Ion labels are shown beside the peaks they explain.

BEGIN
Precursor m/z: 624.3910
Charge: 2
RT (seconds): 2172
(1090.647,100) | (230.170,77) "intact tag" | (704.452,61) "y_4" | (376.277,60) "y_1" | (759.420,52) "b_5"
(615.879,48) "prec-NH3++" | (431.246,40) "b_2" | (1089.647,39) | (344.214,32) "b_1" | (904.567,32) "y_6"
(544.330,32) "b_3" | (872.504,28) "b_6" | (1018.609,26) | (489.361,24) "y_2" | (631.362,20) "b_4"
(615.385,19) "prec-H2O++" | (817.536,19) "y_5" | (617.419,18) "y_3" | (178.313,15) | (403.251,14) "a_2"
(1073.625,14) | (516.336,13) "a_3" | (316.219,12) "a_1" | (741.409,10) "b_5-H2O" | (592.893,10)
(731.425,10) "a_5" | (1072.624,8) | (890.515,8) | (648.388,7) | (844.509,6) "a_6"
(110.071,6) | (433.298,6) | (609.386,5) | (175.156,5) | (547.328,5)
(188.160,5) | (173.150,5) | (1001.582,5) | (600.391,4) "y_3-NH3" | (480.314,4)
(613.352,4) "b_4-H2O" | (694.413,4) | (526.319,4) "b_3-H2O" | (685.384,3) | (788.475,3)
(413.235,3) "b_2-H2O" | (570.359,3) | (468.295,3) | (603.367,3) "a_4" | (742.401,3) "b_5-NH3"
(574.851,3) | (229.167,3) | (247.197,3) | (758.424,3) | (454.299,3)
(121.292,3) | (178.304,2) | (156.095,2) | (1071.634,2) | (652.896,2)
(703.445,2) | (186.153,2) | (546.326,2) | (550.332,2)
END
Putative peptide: [TMT6plex]-NSISQIK[TMT6plex]
Assignment confidence: 99%
Theoretical neutral mass: 1246.7651 Da | Backbone bonds with an ion: 6 of 6 | Observed mass: 1246.767 Da | Stretches of unproven order: none

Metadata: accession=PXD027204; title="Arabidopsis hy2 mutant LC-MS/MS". Material from Arabidopsis thaliana was analysed. Sample details: strain: Col-4; material: seedlings; genotype: wild type; medium: half-strength Murashige and Skoog, 1% sucrose, agar; fraction: 5. Protease for the digest: trypsin. Mass spectrometer Orbitrap Fusion Lumos, fragmentation HCD.